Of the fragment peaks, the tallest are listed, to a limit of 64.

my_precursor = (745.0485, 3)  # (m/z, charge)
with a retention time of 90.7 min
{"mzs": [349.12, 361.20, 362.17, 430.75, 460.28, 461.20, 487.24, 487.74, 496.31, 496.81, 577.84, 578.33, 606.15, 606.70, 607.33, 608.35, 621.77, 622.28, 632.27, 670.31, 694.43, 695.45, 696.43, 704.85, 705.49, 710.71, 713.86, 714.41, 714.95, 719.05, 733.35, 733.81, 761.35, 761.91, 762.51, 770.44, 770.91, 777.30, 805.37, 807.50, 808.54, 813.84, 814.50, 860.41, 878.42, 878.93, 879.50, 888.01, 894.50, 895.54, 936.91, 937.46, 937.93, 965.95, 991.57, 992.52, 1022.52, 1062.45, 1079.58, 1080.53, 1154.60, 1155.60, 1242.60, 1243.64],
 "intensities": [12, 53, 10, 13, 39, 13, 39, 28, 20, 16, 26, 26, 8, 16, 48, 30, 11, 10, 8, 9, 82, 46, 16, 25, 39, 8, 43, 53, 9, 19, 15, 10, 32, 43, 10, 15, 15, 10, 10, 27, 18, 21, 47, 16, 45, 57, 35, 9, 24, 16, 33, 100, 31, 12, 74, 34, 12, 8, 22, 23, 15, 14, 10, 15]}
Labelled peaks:
361.20	y3
362.17	y3+i
460.28	y4
461.20	y4+i
606.15	b8^2
607.33	y5
621.77	y11^2
670.31	b9^2
694.43	y6
695.45	y6+i
704.85	b10-H2O^2
713.86	b10^2
770.44	b11^2
777.30	b4
807.50	y7
808.54	y7+i
813.84	b12^2
860.41	b5-H2O
878.42	b5 or b13-H2O^2
894.50	y8
895.54	y8+i
937.46	b14^2
991.57	b6
992.52	b6+i
1022.52	y9
1079.58	y10
1154.60	b7
1242.60	y11
Peptide candidates:
* [TMTpro]-DDLETIYGQSLSFVGER (prob. 0.99)
Modifications: a TMTpro tag on the N-terminus
Precursor error: +0.1 ppm
Share of listed intensity explained: 51%
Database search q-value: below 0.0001
Source protein: Uncharacterized protein (KY5_2339, A0A291Q798)
Organism: Streptomyces formicae
Neutral mass: 2232.124 Da
Residues whose order the peaks leave open: D1-E4, T5-I6, G15-R17

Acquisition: The analysed material came from Streptomyces formicae. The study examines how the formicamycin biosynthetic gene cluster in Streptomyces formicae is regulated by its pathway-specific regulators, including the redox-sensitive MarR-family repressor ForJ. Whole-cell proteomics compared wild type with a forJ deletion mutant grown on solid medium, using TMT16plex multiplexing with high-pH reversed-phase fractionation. Digestion protease: trypsin. The fragmentation method was CID, and the measurements were made on Orbitrap Eclipse. Fragment tolerance: 0.5 m/z.